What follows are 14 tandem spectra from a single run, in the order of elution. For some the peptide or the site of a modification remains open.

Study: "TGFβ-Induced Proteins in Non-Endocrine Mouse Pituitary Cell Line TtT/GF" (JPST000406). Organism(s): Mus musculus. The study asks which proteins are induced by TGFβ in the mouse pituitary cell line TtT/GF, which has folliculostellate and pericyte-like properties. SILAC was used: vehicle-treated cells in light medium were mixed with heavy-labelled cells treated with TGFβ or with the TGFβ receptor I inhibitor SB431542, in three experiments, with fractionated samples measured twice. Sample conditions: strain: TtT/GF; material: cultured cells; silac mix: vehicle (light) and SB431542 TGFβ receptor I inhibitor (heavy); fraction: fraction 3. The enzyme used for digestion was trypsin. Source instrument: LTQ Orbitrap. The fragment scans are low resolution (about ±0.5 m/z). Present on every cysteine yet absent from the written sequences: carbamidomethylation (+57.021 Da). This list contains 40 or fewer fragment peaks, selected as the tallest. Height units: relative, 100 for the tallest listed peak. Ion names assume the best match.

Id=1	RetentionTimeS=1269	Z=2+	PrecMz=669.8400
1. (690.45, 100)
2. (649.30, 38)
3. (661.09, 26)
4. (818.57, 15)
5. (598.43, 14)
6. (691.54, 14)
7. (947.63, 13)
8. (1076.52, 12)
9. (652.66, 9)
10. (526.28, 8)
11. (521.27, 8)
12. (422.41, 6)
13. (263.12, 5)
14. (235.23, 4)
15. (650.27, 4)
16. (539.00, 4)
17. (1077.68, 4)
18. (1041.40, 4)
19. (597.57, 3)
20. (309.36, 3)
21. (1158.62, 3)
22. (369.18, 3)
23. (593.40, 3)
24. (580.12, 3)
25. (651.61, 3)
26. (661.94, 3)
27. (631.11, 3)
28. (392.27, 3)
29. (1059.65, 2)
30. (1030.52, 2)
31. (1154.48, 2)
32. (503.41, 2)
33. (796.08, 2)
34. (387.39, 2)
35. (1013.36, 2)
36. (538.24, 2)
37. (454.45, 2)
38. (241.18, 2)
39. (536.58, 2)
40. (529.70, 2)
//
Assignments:
309.36,y2 +QR(+6)
422.41,y3 +L
593.40,y5 +GN
690.45,y6 +P
818.57,y7 +Q
947.63,y8 +E
1076.52,y9 +E
539.00,y9++
263.12,b2 +YV
392.27,b3 +E
521.27,b4 +E
649.30,b5 +Q
1030.52,b9
1059.65,y9-NH3
503.41,b4-H2O
235.23,a2
661.09,p-H2O++
650.27,b5 iso1
691.54,y6 iso1
1077.68,y9 iso1
Interpretation: YVEEQPGNLQR(+6)
ID confidence: 99%
Explained intensity: 79%; Source protein: MICOS complex subunit Mic27 (Apool, Q78IK4); Location: 53-63; Taxon: Mus musculus; Precursor neutral mass: 1337.665 Da; Residues the ladder does not order: Y1-V2, G7-N8, Q10-R11

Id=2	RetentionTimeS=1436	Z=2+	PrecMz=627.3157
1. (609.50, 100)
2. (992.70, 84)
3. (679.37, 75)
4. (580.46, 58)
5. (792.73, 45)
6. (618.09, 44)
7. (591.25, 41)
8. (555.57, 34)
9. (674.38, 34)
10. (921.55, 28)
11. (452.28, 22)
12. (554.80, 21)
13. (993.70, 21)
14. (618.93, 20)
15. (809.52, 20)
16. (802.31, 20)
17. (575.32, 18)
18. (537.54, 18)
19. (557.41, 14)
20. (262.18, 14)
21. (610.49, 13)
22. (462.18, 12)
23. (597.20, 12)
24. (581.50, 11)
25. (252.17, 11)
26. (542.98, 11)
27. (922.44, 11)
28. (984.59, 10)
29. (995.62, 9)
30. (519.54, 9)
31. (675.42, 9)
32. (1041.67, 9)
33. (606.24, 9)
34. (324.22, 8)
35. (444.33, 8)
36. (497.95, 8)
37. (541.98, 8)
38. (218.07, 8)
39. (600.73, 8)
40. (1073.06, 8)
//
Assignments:
252.17,y2 +AR(+6)
452.28,y4 +EA
580.46,y5 +Q
679.37,y6 +V
792.73,y7 +L
921.55,y8 +E
992.70,y9 +A
262.18,b2 +TC
462.18,b4 +AE
575.32,b5 +L
674.38,b6 +V
802.31,b7 +Q
444.33,b4-H2O
618.09,p-H2O++
581.50,y5 iso1
675.42,b6 iso1
922.44,y8 iso1
993.70,y9 iso1
Interpretation: TCAELVQEAAR(+6)
ID confidence: 99%
Explained intensity: 57%; Source protein: Deaminated glutathione amidase (Nit1, Q8VDK1); Location: 62-72; Taxon: Mus musculus; Precursor neutral mass: 1252.617 Da; Residues the ladder does not order: T1-C2, E8-A9, A10-R11

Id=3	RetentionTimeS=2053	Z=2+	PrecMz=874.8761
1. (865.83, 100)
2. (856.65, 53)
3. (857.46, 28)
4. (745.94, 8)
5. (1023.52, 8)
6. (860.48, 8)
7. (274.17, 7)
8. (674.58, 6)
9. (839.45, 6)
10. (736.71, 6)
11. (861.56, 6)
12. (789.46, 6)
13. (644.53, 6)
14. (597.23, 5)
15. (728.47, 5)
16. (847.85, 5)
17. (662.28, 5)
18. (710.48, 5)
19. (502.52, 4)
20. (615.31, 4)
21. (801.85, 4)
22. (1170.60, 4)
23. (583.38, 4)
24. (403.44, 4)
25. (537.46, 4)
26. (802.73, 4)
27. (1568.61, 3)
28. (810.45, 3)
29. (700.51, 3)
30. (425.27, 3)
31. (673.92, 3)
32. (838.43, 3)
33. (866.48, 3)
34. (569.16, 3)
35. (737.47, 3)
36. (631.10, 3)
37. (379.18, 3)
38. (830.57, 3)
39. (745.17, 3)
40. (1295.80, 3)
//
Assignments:
379.18,y3 +VVR(+6)
537.46,y5 +TG
674.58,y6 +H
789.46,y7 +D
860.48,y8 +A
1023.52,y9 +Y
1170.60,y10 +F
745.94,y12++ +CC
810.45,y13++ +E
1568.61,b13
865.83,p-H2O++
Interpretation: EECCFYADHTGVVR(+6)
ID confidence: 99%
Explained intensity: 44%; Precursor neutral mass: 1747.738 Da; Residues the ladder does not order: T10-G11

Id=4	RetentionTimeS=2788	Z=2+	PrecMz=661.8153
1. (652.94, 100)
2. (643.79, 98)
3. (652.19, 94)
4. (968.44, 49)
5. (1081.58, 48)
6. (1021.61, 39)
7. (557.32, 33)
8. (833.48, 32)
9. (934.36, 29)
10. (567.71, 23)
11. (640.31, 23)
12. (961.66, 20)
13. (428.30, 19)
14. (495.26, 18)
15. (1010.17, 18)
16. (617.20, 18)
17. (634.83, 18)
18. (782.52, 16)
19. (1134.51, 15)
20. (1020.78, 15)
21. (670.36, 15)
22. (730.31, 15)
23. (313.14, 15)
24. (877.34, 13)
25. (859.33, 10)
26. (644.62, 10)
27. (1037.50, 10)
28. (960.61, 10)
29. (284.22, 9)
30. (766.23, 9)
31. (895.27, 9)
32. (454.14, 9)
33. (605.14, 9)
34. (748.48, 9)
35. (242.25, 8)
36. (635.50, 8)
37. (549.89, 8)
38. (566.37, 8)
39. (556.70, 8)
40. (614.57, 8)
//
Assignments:
313.14,y2 +CK(+6)
428.30,y3 +D
557.32,y4 +E
670.36,y5 +L
833.48,y6 +Y
934.36,y7 +T
1021.61,y8 +S
1134.51,y9 +L
567.71,y9++
766.23,b7
895.27,b8 +E
284.22,b3-H2O
748.48,b7-H2O
877.34,b8-H2O
652.94,p-H2O++
Interpretation: STLSTYLEDCK(+6)
ID confidence: 99%
Explained intensity: 40%; Source protein: COMM domain-containing protein 3 (Commd3, Q63829); Location: 81-91; Taxon: Mus musculus; Precursor neutral mass: 1321.616 Da; Residues the ladder does not order: S1-T2, C10-K11

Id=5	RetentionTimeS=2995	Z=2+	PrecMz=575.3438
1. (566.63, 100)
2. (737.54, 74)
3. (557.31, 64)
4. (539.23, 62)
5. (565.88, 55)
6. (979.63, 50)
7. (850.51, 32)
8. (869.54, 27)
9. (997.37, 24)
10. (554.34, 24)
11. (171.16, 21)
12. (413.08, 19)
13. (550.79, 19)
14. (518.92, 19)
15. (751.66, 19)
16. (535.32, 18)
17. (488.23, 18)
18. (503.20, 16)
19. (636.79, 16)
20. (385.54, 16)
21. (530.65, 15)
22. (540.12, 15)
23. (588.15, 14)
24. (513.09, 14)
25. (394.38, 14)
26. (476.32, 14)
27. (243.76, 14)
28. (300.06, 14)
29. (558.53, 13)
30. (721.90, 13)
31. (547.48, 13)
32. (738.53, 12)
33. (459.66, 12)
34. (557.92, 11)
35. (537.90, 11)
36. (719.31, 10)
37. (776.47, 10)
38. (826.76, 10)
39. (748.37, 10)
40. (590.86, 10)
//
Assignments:
394.38,y3 +IQK(+6)
737.54,y6 +TEL
850.51,y7 +I
979.63,y8 +E
171.16,b2 +VA
300.06,b3 +E
413.08,b4 +I
869.54,b8
566.63,p-H2O++
Interpretation: VAEITELIQK(+6)
ID confidence: 99%
Explained intensity: 37%; Source protein: Exosome complex component RRP45 (Exosc9, Q9JHI7); Location: 258-267; Taxon: Mus musculus; Precursor neutral mass: 1148.673 Da; Residues the ladder does not order: V1-A2, T5-L7, Q9-K10

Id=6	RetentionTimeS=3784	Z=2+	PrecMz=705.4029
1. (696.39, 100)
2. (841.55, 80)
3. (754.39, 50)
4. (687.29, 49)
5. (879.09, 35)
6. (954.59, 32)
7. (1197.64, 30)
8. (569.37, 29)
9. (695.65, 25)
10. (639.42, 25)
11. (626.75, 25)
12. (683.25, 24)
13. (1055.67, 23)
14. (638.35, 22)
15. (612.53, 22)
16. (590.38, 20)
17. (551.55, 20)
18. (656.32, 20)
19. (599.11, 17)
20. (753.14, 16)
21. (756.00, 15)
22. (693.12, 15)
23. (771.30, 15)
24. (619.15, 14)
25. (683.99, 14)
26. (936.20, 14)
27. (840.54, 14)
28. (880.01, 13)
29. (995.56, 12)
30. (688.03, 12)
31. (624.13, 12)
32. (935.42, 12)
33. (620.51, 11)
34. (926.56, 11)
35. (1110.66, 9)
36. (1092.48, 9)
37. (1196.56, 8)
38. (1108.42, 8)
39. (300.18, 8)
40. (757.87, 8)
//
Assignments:
300.18,y2 +FK(+6)
639.42,y5 +PEL
754.39,y6 +D
841.55,y7 +S
954.59,y8 +L
1055.67,y9 +T
1197.64,y11 +AA
569.37,b6
656.32,b7 +S
771.30,b8 +D
1110.66,b11 +PEL
638.35,b7-H2O
1092.48,b11-H2O
696.39,p-H2O++
Interpretation: IVAATLSDPELFK(+6)
ID confidence: 99%
Explained intensity: 50%; Source protein: Aspartate aminotransferase, cytoplasmic (Got1, P05201); Location: 306-318; Taxon: Mus musculus; Precursor neutral mass: 1408.791 Da; Residues the ladder does not order: I1-V2, P9-L11, F12-K13

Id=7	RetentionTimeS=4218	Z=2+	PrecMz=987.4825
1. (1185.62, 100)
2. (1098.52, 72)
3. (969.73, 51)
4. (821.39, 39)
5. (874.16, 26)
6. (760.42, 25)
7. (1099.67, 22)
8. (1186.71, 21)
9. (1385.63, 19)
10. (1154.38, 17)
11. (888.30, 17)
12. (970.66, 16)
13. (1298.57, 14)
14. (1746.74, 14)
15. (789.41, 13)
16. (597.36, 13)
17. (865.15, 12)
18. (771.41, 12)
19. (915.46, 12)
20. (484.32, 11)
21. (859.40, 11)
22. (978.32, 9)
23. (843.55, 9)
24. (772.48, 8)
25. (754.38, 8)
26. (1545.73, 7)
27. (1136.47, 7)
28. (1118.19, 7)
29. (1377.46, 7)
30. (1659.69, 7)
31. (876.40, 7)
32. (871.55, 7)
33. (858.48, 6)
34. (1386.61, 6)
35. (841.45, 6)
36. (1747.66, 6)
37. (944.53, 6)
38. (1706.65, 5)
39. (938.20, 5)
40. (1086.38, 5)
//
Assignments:
484.32,y4
597.36,y5 +L
760.42,y6 +Y
888.30,y7 +Q
1098.52,y9 +PI
1185.62,y10 +S
1298.57,y11 +L
1385.63,y12 +S
1545.73,y13 +C
1659.69,y14 +N
1746.74,y15 +S
874.16,y15++
938.20,y16++ +Q
789.41,b7
876.40,b8 +S
1086.38,b10 +PI
1377.46,b12 +QY
1706.65,b15 +LTD
871.55,y7-NH3
821.39,y14-H2O++
865.15,y15-H2O++
771.41,b7-H2O
858.48,b8-H2O
859.40,b8-NH3
978.32,p-H2O++
1099.67,y9 iso1
1186.71,y10 iso1
1386.61,y12 iso1
1747.66,y15 iso1
Interpretation: VQSNCSLSPIQYLTDDK(+6)
ID confidence: 99%
Explained intensity: 78%; Source protein: von Willebrand factor A domain-containing protein 5A (Vwa5a, Q99KC8); Location: 195-211; Taxon: Mus musculus; Precursor neutral mass: 1972.950 Da; Residues the ladder does not order: P9-I10, T14-D15, D16-K17

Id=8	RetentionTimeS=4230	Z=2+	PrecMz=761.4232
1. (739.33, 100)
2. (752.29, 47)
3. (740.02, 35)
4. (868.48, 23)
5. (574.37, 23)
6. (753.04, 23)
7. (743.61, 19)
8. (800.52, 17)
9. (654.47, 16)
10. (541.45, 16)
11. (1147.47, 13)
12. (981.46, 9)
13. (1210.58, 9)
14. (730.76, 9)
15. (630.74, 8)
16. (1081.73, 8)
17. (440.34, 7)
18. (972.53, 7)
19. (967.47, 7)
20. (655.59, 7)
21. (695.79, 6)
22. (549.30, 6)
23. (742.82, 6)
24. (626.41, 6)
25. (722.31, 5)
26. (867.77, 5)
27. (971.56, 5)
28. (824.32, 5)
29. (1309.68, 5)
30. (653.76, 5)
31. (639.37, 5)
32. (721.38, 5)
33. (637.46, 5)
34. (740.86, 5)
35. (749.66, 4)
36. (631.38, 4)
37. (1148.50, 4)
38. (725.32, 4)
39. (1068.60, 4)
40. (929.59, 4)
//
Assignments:
440.34,y3 +QMR(+6)
967.47,y8
1081.73,y9 +N
1309.68,y11 +VE
981.46,b9
626.41,a6
541.45,y4 or y9++
654.47,y5 or b6
868.48,y7 or b8
1210.58,y10 or b11
752.29,p-H2O++
Interpretation: LVVENVDVLTQMR(+6)
ID confidence: 99%
Explained intensity: 31%; Source protein: Nck-associated protein 1 (Nckap1, P28660); Location: 869-881; Taxon: Mus musculus; Precursor neutral mass: 1520.832 Da; Residues the ladder does not order: L1-V2, V3-E4, V6-L9, Q11-R13

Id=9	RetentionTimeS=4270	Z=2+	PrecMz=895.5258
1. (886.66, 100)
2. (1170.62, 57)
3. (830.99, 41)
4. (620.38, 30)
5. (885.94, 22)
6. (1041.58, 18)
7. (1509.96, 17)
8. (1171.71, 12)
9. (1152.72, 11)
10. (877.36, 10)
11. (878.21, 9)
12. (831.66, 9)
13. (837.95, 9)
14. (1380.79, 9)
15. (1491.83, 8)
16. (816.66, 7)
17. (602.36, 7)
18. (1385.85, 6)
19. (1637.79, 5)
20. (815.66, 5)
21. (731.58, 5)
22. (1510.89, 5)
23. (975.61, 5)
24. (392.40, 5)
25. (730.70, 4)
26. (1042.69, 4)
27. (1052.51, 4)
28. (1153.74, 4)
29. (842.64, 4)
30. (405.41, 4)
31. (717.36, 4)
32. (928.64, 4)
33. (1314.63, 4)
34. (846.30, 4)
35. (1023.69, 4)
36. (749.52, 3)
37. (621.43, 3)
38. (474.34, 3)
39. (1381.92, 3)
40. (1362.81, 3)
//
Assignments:
620.38,y5
749.52,y6 +E
975.61,y8 +LL
1385.85,y12
830.99,y14++ +IR(+6)
405.41,b3 +EIR(+6)
815.66,b7
928.64,b8 +L
1041.58,b9 +L
1170.62,b10 +E
1380.79,b12 +PI
1509.96,b13 +E
1637.79,b14 +Q
392.40,y3-H2O
602.36,y5-H2O
731.58,y6-H2O
1023.69,b9-H2O
1152.72,b10-H2O
1362.81,b12-H2O
1491.83,b13-H2O
474.34,a4
886.66,p-H2O++
621.43,y5 iso1
1042.69,b9 iso1
1171.71,b10 iso1
1381.92,b12 iso1
1510.89,b13 iso1
Interpretation: EIR(+6)PALELLEPIEQK(+6)
ID confidence: 99%
Explained intensity: 80%; Source protein: Rab GDP dissociation inhibitor beta (Gdi2, Q61598); Location: 365-379; Taxon: Mus musculus; Precursor neutral mass: 1789.037 Da; Residues the ladder does not order: I2-R3, P4-E7, P11-I12

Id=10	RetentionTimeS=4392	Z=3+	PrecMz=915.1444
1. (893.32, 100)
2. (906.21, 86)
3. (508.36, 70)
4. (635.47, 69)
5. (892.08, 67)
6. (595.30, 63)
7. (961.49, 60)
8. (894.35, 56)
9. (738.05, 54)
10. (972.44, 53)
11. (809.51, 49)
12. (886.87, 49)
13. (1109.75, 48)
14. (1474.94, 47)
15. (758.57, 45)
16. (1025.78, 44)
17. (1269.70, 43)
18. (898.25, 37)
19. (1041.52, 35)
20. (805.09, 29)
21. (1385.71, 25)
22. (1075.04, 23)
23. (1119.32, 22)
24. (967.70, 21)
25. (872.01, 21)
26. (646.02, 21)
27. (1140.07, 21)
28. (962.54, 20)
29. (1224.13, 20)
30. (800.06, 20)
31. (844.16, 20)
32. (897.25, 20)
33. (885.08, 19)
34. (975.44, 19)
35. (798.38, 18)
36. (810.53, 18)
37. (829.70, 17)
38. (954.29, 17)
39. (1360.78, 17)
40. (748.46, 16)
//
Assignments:
508.36,y4
595.30,y5 +S
809.51,y7 +DV
972.44,y8 +Y
1269.70,y11 +PAE
635.47,y11++
800.06,y14++ +TLD
892.08,y16++ +PS
1140.07,y21++
1474.94,b14
738.05,b14++
886.87,b17++ +PAE
1025.78,b19++ +YD
1075.04,b20++ +V
1109.75,b21-H2O++
810.53,y7 iso1
Interpretation: YK(+6)PAPLATLPSTLDPAEYDVSPETR(+6)
ID confidence: 90%
Explained intensity: 49%; Source protein: NADH dehydrogenase [ubiquinone] 1 beta subcomplex subunit 4 (Ndufb4, Q9CQC7); Location: 6-30; Taxon: Mus musculus; Precursor neutral mass: 2742.411 Da; Residues the ladder does not order: Y1-A4, P5-L9, P10-S11, T12-D14, P15-E17, P22-R25

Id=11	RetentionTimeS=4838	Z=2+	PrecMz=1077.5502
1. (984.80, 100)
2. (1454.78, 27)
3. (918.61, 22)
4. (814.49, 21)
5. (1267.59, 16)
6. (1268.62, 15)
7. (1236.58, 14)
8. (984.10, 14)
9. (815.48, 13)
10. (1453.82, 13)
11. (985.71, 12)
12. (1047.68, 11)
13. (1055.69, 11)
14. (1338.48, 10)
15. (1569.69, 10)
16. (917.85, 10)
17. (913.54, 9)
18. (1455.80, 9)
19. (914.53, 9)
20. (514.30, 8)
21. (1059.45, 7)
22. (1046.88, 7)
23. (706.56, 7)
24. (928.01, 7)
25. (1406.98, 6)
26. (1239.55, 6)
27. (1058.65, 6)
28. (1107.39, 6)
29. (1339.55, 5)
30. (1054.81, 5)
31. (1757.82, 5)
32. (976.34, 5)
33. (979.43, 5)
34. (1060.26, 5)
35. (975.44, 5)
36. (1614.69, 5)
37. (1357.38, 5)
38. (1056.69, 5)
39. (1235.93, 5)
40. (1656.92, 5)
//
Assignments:
918.61,y9
1047.68,y10 +E
928.01,y16++
979.43,b7
1107.39,b8 +Q
1236.58,b9 +E
1757.82,b15-H2O
Interpretation: LWYCDLQQEPNGITGILK(+6)
ID confidence: 60%
Precursor neutral mass: 2153.086 Da

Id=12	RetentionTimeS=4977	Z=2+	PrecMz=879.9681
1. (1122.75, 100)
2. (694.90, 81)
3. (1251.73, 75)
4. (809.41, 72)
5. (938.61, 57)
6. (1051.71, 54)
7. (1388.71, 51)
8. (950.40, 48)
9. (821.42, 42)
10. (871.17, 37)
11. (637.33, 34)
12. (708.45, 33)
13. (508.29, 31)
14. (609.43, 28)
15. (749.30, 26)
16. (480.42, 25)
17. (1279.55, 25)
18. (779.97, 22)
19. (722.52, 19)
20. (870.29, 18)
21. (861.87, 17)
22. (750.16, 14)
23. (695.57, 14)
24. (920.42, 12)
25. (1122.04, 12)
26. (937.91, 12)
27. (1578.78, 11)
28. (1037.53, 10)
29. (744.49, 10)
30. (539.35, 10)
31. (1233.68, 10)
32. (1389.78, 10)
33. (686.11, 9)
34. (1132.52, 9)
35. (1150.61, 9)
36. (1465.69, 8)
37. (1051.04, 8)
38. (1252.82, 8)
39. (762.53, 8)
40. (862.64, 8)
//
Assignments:
480.42,y4
609.43,y5 +E
722.52,y6 +L
809.41,y7 +S
938.61,y8 +E
1051.71,y9 +L
1122.75,y10 +A
1251.73,y11 +E
1388.71,y12 +H
694.90,y12++
744.49,y13++ +V
779.97,y14++ +A
508.29,b5
637.33,b6 +E
708.45,b7 +A
821.42,b8 +L
950.40,b9 +E
1037.53,b10 +S
1150.61,b11 +L
1279.55,b12 +E
1465.69,b14 +SV
1578.78,b15 +L
920.42,y8-H2O
1233.68,y11-H2O
686.11,y12-H2O++
1132.52,b11-H2O
871.17,p-H2O++
1252.82,y11 iso1
1389.78,y12 iso1
Interpretation: AEAVHEALESLESVLR(+6)
ID confidence: 99%
Explained intensity: 87%; Source protein: Utrophin (Utrn, E9Q6R7); Location: 1266-1281; Taxon: Mus musculus; Precursor neutral mass: 1757.922 Da; Residues the ladder does not order: A1-E2, S13-V14

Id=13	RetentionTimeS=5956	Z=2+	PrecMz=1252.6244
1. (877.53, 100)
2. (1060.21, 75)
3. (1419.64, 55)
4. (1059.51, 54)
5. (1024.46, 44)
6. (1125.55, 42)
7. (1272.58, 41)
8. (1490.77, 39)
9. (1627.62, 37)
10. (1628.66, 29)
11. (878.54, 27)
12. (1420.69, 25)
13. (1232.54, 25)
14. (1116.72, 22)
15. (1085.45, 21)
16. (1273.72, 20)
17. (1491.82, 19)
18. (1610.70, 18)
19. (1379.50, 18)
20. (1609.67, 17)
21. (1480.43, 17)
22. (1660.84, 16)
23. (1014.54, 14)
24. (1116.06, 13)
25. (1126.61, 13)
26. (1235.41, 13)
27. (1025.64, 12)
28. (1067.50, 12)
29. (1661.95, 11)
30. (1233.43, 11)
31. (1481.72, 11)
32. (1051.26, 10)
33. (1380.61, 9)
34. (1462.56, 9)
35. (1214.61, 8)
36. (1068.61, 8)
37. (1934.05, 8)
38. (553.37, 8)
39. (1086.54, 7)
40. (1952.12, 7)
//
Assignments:
553.37,y5
877.53,y8 +PNI
1024.46,y9 +F
1125.55,y10 +T
1272.58,y11 +F
1419.64,y12 +F
1490.77,y13 +A
1660.84,y15 +GL
1059.51,y20++
1116.06,y21++ +L
1014.54,b11
1085.45,b12 +A
1232.54,b13 +F
1379.50,b14 +F
1627.62,b16 +TF
1952.12,b19 +PNI
1067.50,b12-H2O
1214.61,b13-H2O
1462.56,b15-H2O
1609.67,b16-H2O
878.54,y8 iso1
1025.64,y9 iso1
1068.61,b12-H2O iso1
1086.54,b12 iso1
1126.61,y10 iso1
1233.43,b13 iso1
1273.72,y11 iso1
1380.61,b14 iso1
1420.69,y12 iso1
1491.82,y13 iso1
1610.70,b16-H2O iso1
1628.66,b16 iso1
1661.95,y15 iso1
Interpretation: AMALPSSGEGLAFFTFPNIDSPTK(+6)
ID confidence: 90%
Explained intensity: 84%; Source protein: Heme oxygenase 1 (Hmox1, P14901); Location: 154-177; Taxon: Mus musculus; Precursor neutral mass: 2503.234 Da; Residues the ladder does not order: A1-A3, P5-E9, G10-L11, P17-I19, D20-K24

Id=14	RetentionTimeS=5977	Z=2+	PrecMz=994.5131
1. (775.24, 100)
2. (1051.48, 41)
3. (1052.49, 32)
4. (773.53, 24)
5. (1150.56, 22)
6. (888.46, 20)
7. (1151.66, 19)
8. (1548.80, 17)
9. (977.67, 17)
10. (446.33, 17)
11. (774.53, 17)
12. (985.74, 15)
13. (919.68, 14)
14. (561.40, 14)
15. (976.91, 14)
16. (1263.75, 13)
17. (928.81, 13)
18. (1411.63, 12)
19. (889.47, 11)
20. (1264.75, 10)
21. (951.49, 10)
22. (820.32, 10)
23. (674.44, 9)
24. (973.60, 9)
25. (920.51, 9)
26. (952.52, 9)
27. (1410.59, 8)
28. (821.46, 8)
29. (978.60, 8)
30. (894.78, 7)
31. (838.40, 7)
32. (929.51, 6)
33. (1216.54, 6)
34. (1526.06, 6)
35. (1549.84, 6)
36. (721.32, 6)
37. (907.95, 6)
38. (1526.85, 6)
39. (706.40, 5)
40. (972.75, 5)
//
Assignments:
446.33,y3 +QHR(+6)
561.40,y4 +D
674.44,y5 +L
773.53,y6 +V
888.46,y7 +D
1051.48,y8 +Y
1150.56,y9 +V
1263.75,y10 +L
894.78,y14++
838.40,b7
919.68,b8-H2O
985.74,p-H2O++
889.47,y7 iso1
920.51,b8-H2O iso1
1052.49,y8 iso1
1151.66,y9 iso1
1264.75,y10 iso1
Interpretation: VTYVDFLVYDVLDQHR(+6)
ID confidence: 99%
Explained intensity: 48%; Source protein: Glutathione S-transferase Mu 2 (Gstm2, P15626); Location: 153-168; Taxon: Mus musculus; Precursor neutral mass: 1987.012 Da; Residues the ladder does not order: V1-T2, Y3-F6, Q14-R16